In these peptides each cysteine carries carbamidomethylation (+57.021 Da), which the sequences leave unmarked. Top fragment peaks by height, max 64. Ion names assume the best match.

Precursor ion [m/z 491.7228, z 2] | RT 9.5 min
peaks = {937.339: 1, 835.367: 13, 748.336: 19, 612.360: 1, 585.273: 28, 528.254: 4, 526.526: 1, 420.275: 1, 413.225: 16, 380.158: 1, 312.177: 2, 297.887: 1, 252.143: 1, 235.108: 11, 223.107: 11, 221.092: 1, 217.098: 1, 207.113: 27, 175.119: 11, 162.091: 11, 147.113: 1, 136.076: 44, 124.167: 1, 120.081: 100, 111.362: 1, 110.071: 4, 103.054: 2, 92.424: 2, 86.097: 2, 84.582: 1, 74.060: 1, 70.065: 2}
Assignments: 74.060 [imm. T], 110.071 [imm. H], 120.081 [imm. F], 136.076 [imm. Y], 175.119 [y1], 207.113 [a2], 217.098 [b2-H2O], 221.092 [internal YG], 235.108 [b2], 312.177 [y2], 380.158 [b3-H2O], 413.225 [y3], 528.254 [y4], 585.273 [y5], 748.336 [y6], 835.367 [y7]
Proposed peptide: FSYGDTHR - very high, 99%
Modified residues: none
Chemical formula: C43H59N13O14
Precursor mass error: +0.6 ppm
Share of listed intensity explained: 87%
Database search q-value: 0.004
Taxon: Helicobacter pylori
Termini: one end was not made by the enzyme
Residues the ladder does not order: none

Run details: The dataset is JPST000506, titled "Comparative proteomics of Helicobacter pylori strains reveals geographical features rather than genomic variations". Sample details: organism: Helicobacter pylori. Protein digestion was performed with trypsin.